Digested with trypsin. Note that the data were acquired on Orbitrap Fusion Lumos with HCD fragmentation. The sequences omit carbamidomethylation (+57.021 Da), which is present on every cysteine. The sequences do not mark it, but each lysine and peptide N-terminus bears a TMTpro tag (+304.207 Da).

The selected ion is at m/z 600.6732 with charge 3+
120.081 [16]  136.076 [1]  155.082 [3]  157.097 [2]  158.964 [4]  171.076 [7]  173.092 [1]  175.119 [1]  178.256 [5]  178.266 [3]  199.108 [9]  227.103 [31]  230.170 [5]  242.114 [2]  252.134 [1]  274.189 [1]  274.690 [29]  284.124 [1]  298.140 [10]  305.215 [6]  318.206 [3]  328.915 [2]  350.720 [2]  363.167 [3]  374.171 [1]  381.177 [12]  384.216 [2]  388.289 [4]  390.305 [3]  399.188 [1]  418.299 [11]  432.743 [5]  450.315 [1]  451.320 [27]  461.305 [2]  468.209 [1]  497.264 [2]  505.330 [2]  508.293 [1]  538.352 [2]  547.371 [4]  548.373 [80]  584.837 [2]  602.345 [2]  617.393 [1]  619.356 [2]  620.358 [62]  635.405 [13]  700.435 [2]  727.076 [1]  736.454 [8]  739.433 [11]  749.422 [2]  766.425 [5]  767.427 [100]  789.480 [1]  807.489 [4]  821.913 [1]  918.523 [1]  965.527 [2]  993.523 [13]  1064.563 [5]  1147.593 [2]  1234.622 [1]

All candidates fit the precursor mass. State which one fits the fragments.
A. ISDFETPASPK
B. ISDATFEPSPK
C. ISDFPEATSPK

(C)
The matched b and y ions number 9 for A, 8 for B and 13 for C.

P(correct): 0.99
Annotation:
451.320: y1
548.373: y2
274.690: y2^2
635.405: y3
318.206: y3^2
736.454: y4
807.489: y5
418.299: b1
505.330: b2
620.358: b3
767.427: b4
993.523: b6
1064.563: b7
617.393: y3-18
789.480: y5-18
918.523: y6-18
508.293: y7-18^2
602.345: b3-18
749.422: b4-18
1147.593: b8-18
1234.622: b9-18
390.305: a1
739.433: a4
965.527: a6
155.082: int AT-18
173.092: int AT
199.108: int PE-28
227.103: int PE
298.140: int PEA
374.171: int FPE
399.188: int PEAT
120.081: immonium F
305.215: cleaved tag